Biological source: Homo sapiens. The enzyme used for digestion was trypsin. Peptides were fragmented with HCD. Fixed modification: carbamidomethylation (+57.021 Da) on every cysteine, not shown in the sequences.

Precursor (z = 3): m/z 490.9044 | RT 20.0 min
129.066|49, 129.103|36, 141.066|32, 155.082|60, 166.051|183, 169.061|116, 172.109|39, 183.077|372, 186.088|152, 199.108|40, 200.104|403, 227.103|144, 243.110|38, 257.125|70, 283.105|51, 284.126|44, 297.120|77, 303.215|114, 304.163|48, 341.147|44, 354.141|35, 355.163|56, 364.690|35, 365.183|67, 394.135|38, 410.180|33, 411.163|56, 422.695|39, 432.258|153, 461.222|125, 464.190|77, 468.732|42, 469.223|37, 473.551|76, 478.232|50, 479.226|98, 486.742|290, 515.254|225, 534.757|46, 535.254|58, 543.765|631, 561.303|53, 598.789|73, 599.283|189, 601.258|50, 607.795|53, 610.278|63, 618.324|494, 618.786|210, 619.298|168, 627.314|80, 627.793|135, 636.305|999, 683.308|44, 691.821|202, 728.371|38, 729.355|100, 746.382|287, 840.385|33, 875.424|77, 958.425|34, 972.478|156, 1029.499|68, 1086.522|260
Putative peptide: AQGQGGPEQGEERK (near certain)
Mods: none | Elemental formula: C58H95N21O24 | Bond coverage: 11 of 13 | Order not fixed by the main ion series: A1-Q2, R13-K14
Explained peaks:
129.066|49 (?), 129.103|36 (y1-H2O), 141.066|32 (?), 155.082|60 (internal GP), 166.051|183 (?), 169.061|116 (?), 172.109|39 (a2), 183.077|372 (b2-NH3), 186.088|152 (internal QG), 199.108|40 (internal PE-CO), 200.104|403 (b2), 227.103|144 (internal PE), 243.110|38 (internal GQG), 257.125|70 (b3), 283.105|51 (?), 284.126|44 (internal GPE), 297.120|77 (?), 303.215|114 (y2), 304.163|48 (?), 341.147|44 (internal GGPE), 354.141|35 (?), 355.163|56 (internal PEQ), 364.690|35 (y6-H2O^2), 365.183|67 (y6-NH3^2), 394.135|38 (?), 410.180|33 (?), 411.163|56 (?), 422.695|39 (?), 432.258|153 (y3), 461.222|125 (?), 464.190|77 (?), 468.732|42 (?), 469.223|37 (?), 473.551|76 (?), 478.232|50 (y8-NH3^2), 479.226|98 (?), 486.742|290 (y8^2), 515.254|225 (y9^2), 534.757|46 (y10-H2O^2), 535.254|58 (y10-NH3^2), 543.765|631 (y10^2), 561.303|53 (y4), 598.789|73 (y11-H2O^2), 599.283|189 (y11-NH3^2), 601.258|50 (?), 607.795|53 (y11^2), 610.278|63 (?), 618.324|494 (y5), 618.786|210 (?), 619.298|168 (?), 627.314|80 (?), 627.793|135 (y12-NH3^2), 636.305|999 (y12^2), 683.308|44 (?), 691.821|202 (y13-NH3^2), 728.371|38 (y6-H2O), 729.355|100 (y6-NH3), 746.382|287 (y6), 840.385|33 (?), 875.424|77 (y7), 958.425|34 (?), 972.478|156 (y8), 1029.499|68 (y9), 1086.522|260 (y10)